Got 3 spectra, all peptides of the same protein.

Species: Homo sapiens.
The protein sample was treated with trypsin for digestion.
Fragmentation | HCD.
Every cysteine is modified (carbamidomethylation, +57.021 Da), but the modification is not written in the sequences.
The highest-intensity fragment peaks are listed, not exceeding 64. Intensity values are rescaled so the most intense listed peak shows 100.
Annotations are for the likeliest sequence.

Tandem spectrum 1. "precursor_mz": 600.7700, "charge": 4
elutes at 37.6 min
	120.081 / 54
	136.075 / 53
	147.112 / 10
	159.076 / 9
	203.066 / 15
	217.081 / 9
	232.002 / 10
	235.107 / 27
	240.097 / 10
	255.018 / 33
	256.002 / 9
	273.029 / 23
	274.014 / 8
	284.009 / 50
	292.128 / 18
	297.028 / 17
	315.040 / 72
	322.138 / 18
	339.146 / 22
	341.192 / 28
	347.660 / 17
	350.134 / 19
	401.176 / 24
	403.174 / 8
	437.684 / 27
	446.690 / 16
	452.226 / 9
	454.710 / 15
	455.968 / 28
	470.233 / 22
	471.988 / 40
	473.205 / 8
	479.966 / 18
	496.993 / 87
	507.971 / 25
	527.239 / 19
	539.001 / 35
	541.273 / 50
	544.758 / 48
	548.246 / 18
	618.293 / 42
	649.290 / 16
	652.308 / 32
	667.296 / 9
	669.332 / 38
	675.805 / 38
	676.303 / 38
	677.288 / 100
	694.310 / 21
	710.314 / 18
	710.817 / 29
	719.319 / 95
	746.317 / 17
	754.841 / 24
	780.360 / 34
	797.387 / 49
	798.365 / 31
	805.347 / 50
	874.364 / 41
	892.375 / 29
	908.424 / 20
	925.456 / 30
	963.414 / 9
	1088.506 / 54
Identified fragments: [(147.112, "y1 +K"), (341.192, "y3 +GH"), (470.233, "y4 +E"), (541.273, "y5 +A"), (669.332, "y6 +Q"), (797.387, "y7 +Q"), (925.456, "y8 +Q"), (1088.506, "y9 +Y"), (544.758, "y9 2+"), (618.293, "y10 2+ +F"), (675.805, "y11 2+ +N[+0.9840]"), (719.319, "y12 2+ +S"), (754.841, "y13 2+ +A"), (798.365, "y14 2+ +S"), (667.296, "y17 3+ +FEQ"), (401.176, "b3 +DER"), (548.246, "b4 +F"), (677.288, "b5 +E"), (339.146, "b5 2+"), (805.347, "b6 +Q"), (403.174, "b6 2+"), (892.375, "b7 +S"), (446.690, "b7 2+"), (963.414, "b8 +A"), (452.226, "y4-H2O"), (652.308, "y6-NH3"), (780.360, "y7-NH3"), (908.424, "y8-NH3"), (454.710, "y8-NH3 2+"), (710.314, "y12-H2O 2+"), (710.817, "y12-NH3 2+"), (746.317, "y13-NH3 2+"), (874.364, "b7-H2O"), (437.684, "b7-H2O 2+"), (473.205, "b8-H2O 2+"), (217.081, "a2"), (649.290, "a5"), (159.076, "int(SA)"), (203.066, "int(SN[+0.9840])"), (292.128, "int(YQ)"), (350.134, "int(SN[+0.9840]F)"), (120.081, "imm F"), (136.075, "imm Y"), (676.303, "y11 2+ isotope")]
Peptide: DERFEQSASN[+0.9840]FYQQQAEGHK
Probability correct: 0.90

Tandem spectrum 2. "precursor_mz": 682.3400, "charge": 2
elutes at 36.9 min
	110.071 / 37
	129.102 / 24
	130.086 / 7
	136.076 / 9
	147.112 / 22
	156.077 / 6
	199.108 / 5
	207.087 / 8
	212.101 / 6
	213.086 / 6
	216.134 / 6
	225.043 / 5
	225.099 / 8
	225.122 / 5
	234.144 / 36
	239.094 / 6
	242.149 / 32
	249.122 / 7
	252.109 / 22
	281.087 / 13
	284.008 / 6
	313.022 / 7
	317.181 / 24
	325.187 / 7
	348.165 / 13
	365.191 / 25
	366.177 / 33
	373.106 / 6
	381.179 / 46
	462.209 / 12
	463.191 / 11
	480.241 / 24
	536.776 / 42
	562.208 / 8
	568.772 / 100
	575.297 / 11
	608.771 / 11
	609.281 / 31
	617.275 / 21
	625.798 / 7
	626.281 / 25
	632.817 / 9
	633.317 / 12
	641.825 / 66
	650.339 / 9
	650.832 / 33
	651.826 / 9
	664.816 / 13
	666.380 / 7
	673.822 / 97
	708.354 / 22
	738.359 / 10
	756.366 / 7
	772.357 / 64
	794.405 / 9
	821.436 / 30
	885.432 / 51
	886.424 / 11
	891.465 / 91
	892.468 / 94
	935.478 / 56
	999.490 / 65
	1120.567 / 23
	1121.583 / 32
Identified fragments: [(147.112, "y1 +K"), (234.144, "y2 +S"), (381.179, "y3 +M[+15.9949]"), (480.241, "y4 +V"), (609.281, "y5 +E"), (772.357, "y6 +Y"), (885.432, "y7 +L"), (999.490, "y8 +N"), (568.772, "y9 2+ +H"), (625.798, "y10 2+ +N"), (365.191, "b3 +LNH"), (129.102, "y1-H2O"), (130.086, "y1-NH3"), (216.134, "y2-H2O"), (317.181, "y3-CH4SO"), (708.354, "y6-CH4SO"), (821.436, "y7-CH4SO"), (935.478, "y8-CH4SO"), (536.776, "y9-CH4SO 2+"), (617.275, "y10-NH3 2+"), (348.165, "b3-NH3"), (462.209, "b4-NH3"), (575.297, "b5-NH3"), (738.359, "b6-NH3"), (650.339, "precursor-CH4SO 2+"), (673.822, "precursor-NH3 2+"), (252.109, "int(NH)"), (110.071, "imm H"), (136.076, "imm Y")]
Peptide: LNHNLYEVM[+15.9949]SK
Probability correct: 0.90

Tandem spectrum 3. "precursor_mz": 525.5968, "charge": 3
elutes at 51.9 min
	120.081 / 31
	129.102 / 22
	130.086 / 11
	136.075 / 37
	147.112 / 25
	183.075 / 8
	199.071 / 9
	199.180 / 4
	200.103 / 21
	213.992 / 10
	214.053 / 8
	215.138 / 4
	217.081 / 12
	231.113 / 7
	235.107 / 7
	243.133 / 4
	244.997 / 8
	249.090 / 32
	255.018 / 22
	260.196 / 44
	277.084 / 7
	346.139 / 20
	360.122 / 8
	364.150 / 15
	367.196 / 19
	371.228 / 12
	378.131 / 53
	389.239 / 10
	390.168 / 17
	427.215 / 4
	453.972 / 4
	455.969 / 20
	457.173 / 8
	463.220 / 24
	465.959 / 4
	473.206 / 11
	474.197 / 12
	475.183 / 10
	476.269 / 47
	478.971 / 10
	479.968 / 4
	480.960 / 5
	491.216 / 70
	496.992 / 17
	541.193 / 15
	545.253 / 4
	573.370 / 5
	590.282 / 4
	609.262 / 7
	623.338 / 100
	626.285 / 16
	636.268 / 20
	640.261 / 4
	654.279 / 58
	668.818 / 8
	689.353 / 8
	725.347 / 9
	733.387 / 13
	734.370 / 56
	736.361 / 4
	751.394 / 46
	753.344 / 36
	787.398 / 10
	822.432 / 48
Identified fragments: [(147.112, "y1 +K"), (260.196, "y2 +I"), (389.239, "y3 +E"), (476.269, "y4 +S"), (623.338, "y5 +F"), (751.394, "y6 +Q"), (822.432, "y7 +A"), (249.090, "b2 +TM[+15.9949]"), (378.131, "b3 +E"), (491.216, "b4 +I"), (654.279, "b5 +Y"), (753.344, "b6 +V"), (129.102, "y1-H2O"), (130.086, "y1-NH3"), (371.228, "y3-H2O"), (733.387, "y6-H2O"), (734.370, "y6-NH3"), (367.196, "y6-H2O 2+"), (360.122, "b3-H2O"), (427.215, "b4-CH4SO"), (473.206, "b4-H2O"), (590.282, "b5-CH4SO"), (636.268, "b5-H2O"), (689.353, "b6-CH4SO"), (463.220, "a4"), (626.285, "a5"), (725.347, "a6"), (199.071, "int(SE-H2O)"), (200.103, "int(AQ)"), (215.138, "int(EI-CO)"), (217.081, "int(SE)"), (235.107, "int(FS)"), (243.133, "int(EI)"), (277.084, "int(M[+15.9949]E)"), (346.139, "int(FSE-H2O)"), (364.150, "int(FSE)"), (390.168, "int(M[+15.9949]EI)"), (120.081, "imm F"), (136.075, "imm Y")]
Peptide: TM[+15.9949]EIYVAQFSEIK
Probability correct: 0.99

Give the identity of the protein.
Bridging integrator 2 (BIN2, Q9UBW5).

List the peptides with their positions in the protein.
DERFEQSASNFYQQQAEGHK (40-59), TMEIYVAQFSEIK (124-136), LNHNLYEVMSK (227-237).

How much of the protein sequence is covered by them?
The covered part amounts to 44 of 565 residues (8%).